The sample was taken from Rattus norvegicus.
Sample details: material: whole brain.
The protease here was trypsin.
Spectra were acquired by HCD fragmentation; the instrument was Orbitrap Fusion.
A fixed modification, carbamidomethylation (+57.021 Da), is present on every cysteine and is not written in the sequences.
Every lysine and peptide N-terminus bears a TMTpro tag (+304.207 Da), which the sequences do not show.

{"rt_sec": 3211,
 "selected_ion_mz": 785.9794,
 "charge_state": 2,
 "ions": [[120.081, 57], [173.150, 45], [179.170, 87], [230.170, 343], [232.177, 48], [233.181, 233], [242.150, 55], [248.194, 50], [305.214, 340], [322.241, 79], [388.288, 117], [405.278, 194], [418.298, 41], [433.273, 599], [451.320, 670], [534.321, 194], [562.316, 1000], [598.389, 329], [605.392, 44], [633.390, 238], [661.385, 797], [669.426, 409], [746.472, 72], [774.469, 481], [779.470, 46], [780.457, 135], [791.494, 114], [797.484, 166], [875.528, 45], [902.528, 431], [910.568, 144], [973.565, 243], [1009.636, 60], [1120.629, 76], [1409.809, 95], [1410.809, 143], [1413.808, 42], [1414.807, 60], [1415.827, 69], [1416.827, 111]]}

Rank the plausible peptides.
1) QEVLQAFK (0.99)

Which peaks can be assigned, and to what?
| m/z | ion |
|---|---|
| 562.316 | b2 |
| 661.385 | b3 |
| 451.320 | y1 |
| 433.273 | b1 |
| 774.469 | b4 |
| 902.528 | b5 |
| 669.426 | y3 |
| 305.214 | cleaved tag |
| 598.389 | y2 |
| 973.565 | b6 |
| 633.390 | a3 |
| 405.278 | a1 |
| 534.321 | a2 |
| 797.484 | y4 |
| 910.568 | y5 |
| 780.457 | y4-NH3 |
| 1120.629 | b7 |
| 746.472 | a4 |
| 1009.636 | y6 |
| 120.081 | Imm-F |
| 242.150 | internal LQ |
| 779.470 | y4-H2O |

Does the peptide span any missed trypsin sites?
Zero missed sites.